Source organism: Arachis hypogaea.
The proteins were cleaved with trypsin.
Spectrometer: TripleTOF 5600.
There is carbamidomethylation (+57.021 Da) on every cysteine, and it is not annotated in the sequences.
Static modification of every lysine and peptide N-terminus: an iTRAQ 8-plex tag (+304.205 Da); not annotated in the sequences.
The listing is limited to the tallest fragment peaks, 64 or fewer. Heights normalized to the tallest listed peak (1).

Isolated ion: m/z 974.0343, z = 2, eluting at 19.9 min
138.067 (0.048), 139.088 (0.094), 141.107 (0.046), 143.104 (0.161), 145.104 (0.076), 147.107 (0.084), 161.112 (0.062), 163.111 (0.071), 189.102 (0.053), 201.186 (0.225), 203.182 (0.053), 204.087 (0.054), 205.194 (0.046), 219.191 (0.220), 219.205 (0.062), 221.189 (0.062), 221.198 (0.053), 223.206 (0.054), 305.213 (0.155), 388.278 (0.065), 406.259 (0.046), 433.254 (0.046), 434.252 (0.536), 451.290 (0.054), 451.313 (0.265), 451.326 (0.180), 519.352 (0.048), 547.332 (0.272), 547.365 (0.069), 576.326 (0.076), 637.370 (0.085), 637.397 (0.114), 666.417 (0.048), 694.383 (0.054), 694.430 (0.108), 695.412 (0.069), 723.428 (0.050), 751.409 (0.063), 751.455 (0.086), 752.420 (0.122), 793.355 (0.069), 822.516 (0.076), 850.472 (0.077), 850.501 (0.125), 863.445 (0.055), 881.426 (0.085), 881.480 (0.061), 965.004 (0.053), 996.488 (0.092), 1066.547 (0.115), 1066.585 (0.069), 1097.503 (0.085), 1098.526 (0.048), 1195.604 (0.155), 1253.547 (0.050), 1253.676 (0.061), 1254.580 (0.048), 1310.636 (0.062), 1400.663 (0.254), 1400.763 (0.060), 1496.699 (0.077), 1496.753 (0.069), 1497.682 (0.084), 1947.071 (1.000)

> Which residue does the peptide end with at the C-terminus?
The residue is lysine (K).

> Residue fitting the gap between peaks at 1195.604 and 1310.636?
The step is 115.032; aspartate (D) has residue mass 115.027 and matches it.

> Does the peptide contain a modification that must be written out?
Modifications to report: none.

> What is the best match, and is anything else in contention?
#1 EIFGVTDEDADK [very strong, 99%]

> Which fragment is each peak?
intact tag 305.21
a(1) 406.26
b(1) 434.25
y(1) 451.31
a(2) 519.35
b(2) 547.33
y(3) 637.37
a(3) 666.42
y(4) 752.42
b(5) 850.50
y(5)-H2O 863.45
precursor-H2O(2+) 965.00
y(6) 996.49
b(7) 1066.59
y(7) 1097.50
b(8) 1195.60
b(9) 1310.64
y(10) 1400.66
b(11) 1496.70
y(11)-NH3 1496.75

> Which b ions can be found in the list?
b1, b2, b5, b7, b8, b9 and b11.

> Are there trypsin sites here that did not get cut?
It has none.

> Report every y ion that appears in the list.
y1, y3, y4, y6, y7 and y10.